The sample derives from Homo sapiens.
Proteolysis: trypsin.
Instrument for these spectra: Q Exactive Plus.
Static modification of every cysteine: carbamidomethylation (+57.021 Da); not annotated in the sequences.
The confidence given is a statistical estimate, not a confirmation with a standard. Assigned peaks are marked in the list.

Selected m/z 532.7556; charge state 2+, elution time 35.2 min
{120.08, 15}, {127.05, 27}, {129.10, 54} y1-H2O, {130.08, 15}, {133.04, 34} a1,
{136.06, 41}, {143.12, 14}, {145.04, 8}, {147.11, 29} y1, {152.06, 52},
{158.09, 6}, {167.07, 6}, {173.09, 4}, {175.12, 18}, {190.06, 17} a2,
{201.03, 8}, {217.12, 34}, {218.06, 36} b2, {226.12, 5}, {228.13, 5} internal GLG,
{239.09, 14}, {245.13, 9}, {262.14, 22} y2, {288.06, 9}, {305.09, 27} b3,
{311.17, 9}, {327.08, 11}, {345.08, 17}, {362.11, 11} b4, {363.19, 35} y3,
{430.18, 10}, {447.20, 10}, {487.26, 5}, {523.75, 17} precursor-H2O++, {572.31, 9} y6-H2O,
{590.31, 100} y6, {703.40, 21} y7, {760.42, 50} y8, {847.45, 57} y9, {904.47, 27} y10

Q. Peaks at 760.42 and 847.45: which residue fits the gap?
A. The residue matching the gap of 87.03 is serine (S), residue mass 87.03.

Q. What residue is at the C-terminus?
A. Lysine, written K.

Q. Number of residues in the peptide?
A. Residues: 11.

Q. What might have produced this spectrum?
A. CGSGLGGLTDK
Reliability: secure, 99%

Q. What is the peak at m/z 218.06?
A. m/z 218.06 is assigned as b2, that is, the first 2 residues (CG), charge 1+.

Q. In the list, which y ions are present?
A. y1, y2, y3, y6, y7, y8, y9 and y10.

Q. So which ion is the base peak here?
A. m/z 590.31, ion y6, the last 6 residues (GGLTDK), charge 1+.

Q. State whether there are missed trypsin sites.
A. No, none.